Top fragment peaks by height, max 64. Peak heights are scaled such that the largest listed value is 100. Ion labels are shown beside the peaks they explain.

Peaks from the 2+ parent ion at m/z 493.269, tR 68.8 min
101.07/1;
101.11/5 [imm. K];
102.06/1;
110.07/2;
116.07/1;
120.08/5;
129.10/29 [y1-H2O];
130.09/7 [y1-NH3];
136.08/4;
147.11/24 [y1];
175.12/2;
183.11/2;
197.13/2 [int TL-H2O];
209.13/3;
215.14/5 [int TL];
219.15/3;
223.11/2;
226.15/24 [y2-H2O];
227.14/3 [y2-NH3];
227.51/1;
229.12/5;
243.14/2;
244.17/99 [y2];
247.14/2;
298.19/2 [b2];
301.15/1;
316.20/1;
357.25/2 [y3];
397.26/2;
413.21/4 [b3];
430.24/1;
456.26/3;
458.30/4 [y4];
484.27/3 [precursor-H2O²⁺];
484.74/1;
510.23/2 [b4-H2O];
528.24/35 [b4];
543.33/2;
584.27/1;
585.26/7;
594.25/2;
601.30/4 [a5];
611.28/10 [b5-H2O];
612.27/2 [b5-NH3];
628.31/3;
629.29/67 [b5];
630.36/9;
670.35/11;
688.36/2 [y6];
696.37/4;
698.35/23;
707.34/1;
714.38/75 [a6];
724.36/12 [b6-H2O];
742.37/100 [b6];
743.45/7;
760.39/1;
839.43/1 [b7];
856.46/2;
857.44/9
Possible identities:
* [Formyl]-LRDDTLPK (highly likely)
PTMs: formylation on the N-terminus
Chemical formula: C42H72N12O15
Share of listed intensity explained: 80%
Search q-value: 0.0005

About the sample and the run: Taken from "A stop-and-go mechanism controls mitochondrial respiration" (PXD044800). Organism: Saccharomyces cerevisiae. Sample details: material: mitochondria. Peptides were generated by digestion with trypsin. Note that the instrument was Orbitrap Exploris 480.